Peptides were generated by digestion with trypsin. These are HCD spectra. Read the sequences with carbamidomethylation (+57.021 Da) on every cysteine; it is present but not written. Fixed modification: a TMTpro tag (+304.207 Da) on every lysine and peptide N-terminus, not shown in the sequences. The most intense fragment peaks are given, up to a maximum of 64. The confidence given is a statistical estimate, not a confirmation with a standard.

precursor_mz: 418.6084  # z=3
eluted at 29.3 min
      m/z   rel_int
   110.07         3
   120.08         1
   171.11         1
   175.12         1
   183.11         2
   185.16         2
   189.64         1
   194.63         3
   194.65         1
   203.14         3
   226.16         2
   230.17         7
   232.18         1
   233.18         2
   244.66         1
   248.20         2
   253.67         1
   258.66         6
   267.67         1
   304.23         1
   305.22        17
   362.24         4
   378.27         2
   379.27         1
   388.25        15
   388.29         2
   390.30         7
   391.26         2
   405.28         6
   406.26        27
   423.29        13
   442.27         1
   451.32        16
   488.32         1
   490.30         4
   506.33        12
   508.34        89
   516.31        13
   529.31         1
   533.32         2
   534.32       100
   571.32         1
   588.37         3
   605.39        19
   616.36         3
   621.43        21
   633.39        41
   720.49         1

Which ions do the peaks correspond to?
451.32 [y1]; 226.16 [y1^2+]; 508.34 [y2]; 621.43 [y3]; 406.26 [b1]; 633.39 [b4]; 378.27 [a1]; 605.39 [a4]; 171.11 [internal VA]; 305.22 [tag ion]

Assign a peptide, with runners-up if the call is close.
1) TVAGIGK (fairly confident, 85%)
2) something else (doubtful, 15%)